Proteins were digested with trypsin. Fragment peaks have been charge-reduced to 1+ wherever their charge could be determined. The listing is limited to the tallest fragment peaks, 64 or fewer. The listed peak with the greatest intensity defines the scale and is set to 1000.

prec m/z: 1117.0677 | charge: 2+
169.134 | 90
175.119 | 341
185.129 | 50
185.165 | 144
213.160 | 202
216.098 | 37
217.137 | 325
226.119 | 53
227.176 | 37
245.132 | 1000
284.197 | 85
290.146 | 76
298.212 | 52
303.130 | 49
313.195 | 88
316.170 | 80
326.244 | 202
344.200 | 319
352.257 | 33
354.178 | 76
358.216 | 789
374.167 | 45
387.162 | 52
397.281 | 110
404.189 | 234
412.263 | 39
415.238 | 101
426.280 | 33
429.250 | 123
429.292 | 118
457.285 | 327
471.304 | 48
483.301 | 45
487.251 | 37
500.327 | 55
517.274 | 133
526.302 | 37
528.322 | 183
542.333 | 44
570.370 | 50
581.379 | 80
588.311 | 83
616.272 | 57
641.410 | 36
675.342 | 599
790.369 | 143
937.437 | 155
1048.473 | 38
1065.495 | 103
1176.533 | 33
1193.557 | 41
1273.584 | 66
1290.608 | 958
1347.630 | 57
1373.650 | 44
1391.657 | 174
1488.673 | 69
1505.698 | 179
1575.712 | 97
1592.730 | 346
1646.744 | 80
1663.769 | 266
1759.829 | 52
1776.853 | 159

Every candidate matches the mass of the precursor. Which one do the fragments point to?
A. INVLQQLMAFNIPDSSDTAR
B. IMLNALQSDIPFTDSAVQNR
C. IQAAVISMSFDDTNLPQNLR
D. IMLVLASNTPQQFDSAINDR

Answer: D (IMLVLASNTPQQFDSAINDR).

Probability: 99%
Explained peaks:
245.132,b(2)+
1290.608,y(11)+
358.216,b(3)+
675.342,y(6)+
1592.730,y(14)+
175.119,y(1)+
457.285,b(4)+
217.137,a(2)+
344.200,internal-MLV
1663.769,y(15)+
404.189,y(3)+
213.160,internal-LV
326.244,internal-LVL
1505.698,y(13)+
1391.657,y(12)+
1776.853,y(16)+
937.437,y(8)+
185.165,internal-LV-CO
790.369,y(7)+
517.274,y(4)+
429.292,a(4)+
397.281,internal-LVLA
1065.495,y(9)+
1575.712,y(14)-NH3+
284.197,internal-VLA
588.311,y(5)+
1646.744,y(15)-NH3+
354.178,internal-PQQ
290.146,y(2)+
1488.673,y(13)-NH3+
1273.584,y(11)-NH3+
616.272,internal-PQQFD
226.119,internal-PQ
1759.829,y(16)-NH3+
387.162,y(3)-NH3+
570.370,b(5)+
185.129,internal-LA
303.130,internal-SNT
374.167,internal-ASNT
1373.650,y(12)-H2O+
1193.557,y(10)+
1048.473,y(9)-NH3+
216.098,internal-NT
641.410,b(6)+
1176.533,y(10)-NH3+